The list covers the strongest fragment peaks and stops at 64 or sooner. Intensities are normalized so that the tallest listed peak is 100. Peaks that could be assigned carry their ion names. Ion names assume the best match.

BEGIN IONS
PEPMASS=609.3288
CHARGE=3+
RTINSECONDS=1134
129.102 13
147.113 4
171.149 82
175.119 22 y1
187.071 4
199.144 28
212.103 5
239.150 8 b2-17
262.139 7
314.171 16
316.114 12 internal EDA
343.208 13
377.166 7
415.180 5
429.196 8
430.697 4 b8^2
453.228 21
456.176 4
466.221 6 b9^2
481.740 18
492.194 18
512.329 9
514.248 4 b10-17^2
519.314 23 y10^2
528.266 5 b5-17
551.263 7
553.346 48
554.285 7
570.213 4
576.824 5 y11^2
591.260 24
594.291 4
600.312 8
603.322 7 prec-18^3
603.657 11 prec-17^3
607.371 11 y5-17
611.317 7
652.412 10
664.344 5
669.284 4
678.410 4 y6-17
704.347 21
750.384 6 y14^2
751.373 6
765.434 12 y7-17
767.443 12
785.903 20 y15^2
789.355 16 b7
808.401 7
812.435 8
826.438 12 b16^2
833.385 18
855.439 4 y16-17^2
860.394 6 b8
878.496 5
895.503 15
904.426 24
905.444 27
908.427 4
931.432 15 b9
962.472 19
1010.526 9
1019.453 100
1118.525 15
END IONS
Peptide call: VRASMEDAALSAPRPVR (very likely)
Mods: none; Intensity explained: 24%; Bond coverage: 7 of 16; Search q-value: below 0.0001; Taxon: Akkermansia muciniphila; Order not fixed by the main ion series: V1-R2, S4-E6, L10-V16
Likely co-fragmented peptide: VVDAEIVDDDK [z=2] - 147.11: y1; 199.14: b2; 262.14: y2; 314.17: b3; 377.17: y3; 492.19: y4; 591.26: y5; 704.35: y6; 833.39: y7; 904.43: y8; 1019.45: y9; 1118.53: y10

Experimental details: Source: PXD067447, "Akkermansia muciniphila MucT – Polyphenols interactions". The material is from Akkermansia muciniphila ATCC BAA-835. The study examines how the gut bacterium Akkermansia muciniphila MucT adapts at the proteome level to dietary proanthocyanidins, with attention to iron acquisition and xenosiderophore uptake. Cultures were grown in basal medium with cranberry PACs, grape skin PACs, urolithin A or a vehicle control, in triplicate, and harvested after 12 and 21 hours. Sample conditions: strain: MucT (ATCC BAA-835); material: cells; medium: basal medium; treatment: vehicle control; time: 21 h. Protein digestion was performed with trypsin. How were the spectra acquired? On Orbitrap Exploris 480, using HCD.